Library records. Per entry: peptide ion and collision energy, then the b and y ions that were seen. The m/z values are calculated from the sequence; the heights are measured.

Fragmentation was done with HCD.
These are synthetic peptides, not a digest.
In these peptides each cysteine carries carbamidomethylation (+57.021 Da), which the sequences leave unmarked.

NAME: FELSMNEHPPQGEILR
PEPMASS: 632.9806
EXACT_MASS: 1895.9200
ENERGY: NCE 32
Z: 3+
Ion m/z	Height [%]	ion
175.119	9	y1
277.118	80	b2
288.203	2	y2
390.202	5	b3
401.287	4	y3
406.735	4	y7(2+)
455.261	30	y8(2+)
477.234	1	b4
523.791	13	y9(2+)
587.351	4	y5
588.312	3	y10(2+)
645.333	14	y11(2+)
684.306	11	b12(2+)
710.854	20	y12(2+)
715.410	2	y6
754.370	58	y13(2+)
810.912	71	y14(2+)
812.462	16	y7
875.433	13	y15(2+)
909.515	100	y8
1046.574	7	y9
1175.617	1	y10
1289.660	1	y11

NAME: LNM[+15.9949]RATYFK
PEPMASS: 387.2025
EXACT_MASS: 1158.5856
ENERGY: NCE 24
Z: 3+
Ion m/z	Height [%]	ion
147.113	9	y1
228.134	2	b2
294.181	6	y2
393.219	2	y6(2+)
457.245	4	y3
466.737	21	y7(2+)
523.758	100	y8(2+)
558.292	3	y4
629.329	1	y5
866.419	2	b7

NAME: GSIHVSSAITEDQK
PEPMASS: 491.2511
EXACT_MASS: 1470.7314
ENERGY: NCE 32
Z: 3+
Ion m/z	Height [%]	ion
147.113	9	y1
258.145	23	b3
275.171	22	y2
310.648	8	y5(2+)
390.198	22	y3
395.204	18	b4
477.256	1	b10(2+)
494.272	24	b5
519.241	26	y4
581.304	12	b6
620.289	100	y5
664.346	1	y12(2+)
668.336	12	b7
733.373	15	y6
739.373	45	b8
804.410	1	y7
852.457	6	b9

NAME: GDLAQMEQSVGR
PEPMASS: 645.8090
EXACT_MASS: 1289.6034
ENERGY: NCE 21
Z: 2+
Ion m/z	Height [%]	ion
175.119	11	y1
232.140	52	y2
286.140	54	b3
331.209	13	y3
357.177	60	b4
418.241	33	y4
467.724	19	y8(2+)
485.235	31	b5
503.243	31	y9(2+)
546.299	29	y5
559.785	35	y10(2+)
616.276	26	b6
675.342	66	y6
745.319	14	b7
806.383	100	y7
873.377	14	b8
934.441	85	y8
960.409	7	b9
1005.478	34	y9
1059.478	11	b10
1116.499	4	b11

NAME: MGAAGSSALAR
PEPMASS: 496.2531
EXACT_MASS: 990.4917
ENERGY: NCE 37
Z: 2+
Ion m/z	Height [%]	ion
175.119	20	y1
189.069	70	b2
246.156	5	y2
260.106	57	b3
331.143	1	b4
359.240	7	y3
430.277	11	y4
517.309	23	y5
604.341	23	y6
661.363	100	y7
732.400	65	y8
803.437	23	y9
860.458	73	y10

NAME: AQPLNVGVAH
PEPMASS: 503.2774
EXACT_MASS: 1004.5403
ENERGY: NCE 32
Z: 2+
Ion m/z	Height [%]	ion
156.077	34	y1
200.103	59	b2
227.114	23	y2
326.182	7	y3
355.203	2	y7(2+)
383.204	32	y4
403.730	59	y8(2+)
482.272	18	y5
596.315	47	y6
709.399	20	y7
806.452	100	y8